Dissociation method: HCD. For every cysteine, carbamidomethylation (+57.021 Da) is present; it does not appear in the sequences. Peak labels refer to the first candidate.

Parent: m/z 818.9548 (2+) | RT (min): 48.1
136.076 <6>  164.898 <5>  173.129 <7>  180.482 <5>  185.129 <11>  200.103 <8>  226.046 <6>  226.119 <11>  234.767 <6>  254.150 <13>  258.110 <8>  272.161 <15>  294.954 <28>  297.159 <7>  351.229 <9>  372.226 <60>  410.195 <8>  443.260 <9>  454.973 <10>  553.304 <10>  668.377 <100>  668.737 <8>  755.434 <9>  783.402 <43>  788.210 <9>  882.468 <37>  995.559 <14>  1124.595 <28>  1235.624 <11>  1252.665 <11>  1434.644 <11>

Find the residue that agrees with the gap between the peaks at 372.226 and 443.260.
Subtraction gives 71.034, which matches the residue mass of alanine (A) (71.037).

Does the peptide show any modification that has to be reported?
No, none to report.

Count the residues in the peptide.
15 residues in total.

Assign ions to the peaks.
372.23,y3
443.26,y4
668.38,y6
783.40,y7
882.47,y8
995.56,y9
1124.60,y10
1252.67,y11
185.13,b2
272.16,b3
755.43,b7
1235.62,y11-NH3
254.15,b3-H2O
200.10,internal-QA
226.12,internal-PQ
258.11,internal-QE
297.16,internal-PQA

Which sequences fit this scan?
#1 LASLQELVDPQAPQK (confident)